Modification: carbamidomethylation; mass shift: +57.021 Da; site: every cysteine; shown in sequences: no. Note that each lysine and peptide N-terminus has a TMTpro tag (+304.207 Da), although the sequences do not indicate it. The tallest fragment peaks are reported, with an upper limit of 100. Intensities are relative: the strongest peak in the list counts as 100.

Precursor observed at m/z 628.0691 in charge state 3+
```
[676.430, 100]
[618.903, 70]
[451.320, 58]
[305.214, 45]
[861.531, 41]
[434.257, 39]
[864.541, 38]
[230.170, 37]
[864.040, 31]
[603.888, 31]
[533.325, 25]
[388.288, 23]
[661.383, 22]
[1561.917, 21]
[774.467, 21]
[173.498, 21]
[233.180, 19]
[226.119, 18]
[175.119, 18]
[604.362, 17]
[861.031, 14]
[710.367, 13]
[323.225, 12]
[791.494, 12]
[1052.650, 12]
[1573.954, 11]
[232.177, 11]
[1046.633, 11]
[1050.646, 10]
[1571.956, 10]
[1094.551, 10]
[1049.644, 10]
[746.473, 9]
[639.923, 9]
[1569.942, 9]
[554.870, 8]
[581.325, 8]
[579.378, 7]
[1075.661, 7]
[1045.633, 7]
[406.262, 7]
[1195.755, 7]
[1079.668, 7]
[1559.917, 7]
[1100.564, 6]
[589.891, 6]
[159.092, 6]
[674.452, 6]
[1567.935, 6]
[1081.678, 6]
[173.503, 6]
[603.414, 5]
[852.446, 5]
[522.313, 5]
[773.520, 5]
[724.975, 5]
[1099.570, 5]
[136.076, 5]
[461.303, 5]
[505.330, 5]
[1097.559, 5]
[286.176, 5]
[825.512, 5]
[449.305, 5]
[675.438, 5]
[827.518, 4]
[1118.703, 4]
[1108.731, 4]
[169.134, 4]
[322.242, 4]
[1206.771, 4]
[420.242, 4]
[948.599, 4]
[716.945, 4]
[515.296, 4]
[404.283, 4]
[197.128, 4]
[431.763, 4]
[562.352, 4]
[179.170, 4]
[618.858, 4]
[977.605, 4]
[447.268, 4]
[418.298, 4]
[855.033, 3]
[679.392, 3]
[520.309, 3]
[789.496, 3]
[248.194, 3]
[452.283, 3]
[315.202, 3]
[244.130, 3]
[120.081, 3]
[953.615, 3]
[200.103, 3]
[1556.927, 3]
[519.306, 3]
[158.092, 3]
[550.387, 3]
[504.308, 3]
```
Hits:
* EVAGLKPQK: 99%
Modified residues: only the fixed ones
Mass error: -0.8 ppm
Intensity explained: 38%
Bonds covered: 8 of 8
Protein's organism: Rattus norvegicus
Peak annotations:
  305.214 tag ion
  406.262 a1
  434.257 b1
  451.320 y1
  505.330 a2
  533.325 b2
  554.870 y4++
  562.352 y2-NH3
  579.378 y2
  603.414 int(GLK)
  603.888 b6++
  604.362 b3
  639.923 y6++
  661.383 b4
  674.452 int(AGLK)
  675.438 y7++
  676.430 y3
  724.975 y8++
  746.473 a5
  774.467 b5
  1108.731 y4
  1206.771 b6

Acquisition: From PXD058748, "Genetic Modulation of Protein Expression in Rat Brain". The biological source of the sample is Rattus norvegicus. Sample conditions: material: whole brain. Cleaved with trypsin. Which instrument and fragmentation? Orbitrap Fusion and HCD.